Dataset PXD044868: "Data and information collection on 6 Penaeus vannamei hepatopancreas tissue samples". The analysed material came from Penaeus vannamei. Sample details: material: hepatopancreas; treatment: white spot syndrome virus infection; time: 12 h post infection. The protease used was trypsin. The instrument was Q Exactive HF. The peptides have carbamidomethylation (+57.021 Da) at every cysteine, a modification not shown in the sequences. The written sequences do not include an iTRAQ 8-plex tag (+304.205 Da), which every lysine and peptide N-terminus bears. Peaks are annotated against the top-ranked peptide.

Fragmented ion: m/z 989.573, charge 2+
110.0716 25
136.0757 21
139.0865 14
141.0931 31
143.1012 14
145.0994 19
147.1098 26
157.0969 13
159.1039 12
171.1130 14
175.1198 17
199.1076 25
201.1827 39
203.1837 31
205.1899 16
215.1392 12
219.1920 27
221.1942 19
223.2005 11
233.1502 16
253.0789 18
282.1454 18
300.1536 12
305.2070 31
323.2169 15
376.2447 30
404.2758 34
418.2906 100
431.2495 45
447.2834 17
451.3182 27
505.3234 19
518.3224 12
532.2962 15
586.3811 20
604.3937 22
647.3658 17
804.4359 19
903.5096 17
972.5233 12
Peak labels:
m/z 451.3182: y1
m/z 376.2447: b1
m/z 447.2834: b2
m/z 518.3224: b3
m/z 647.3658: b4
Putative peptide: AAAEGPDGILAGLSK
Certainty: strong
Modified residues: only the fixed ones; Molecular formula: C73[13C]14H148N22[15N]2O27; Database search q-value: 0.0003; Protein: 3-hydroxyisobutyrate dehydrogenase (C7M84_024919, A0A3R7PT78); Position in protein: 106-120; Organism: Penaeus vannamei; Order not fixed by the main ion series: G5-S14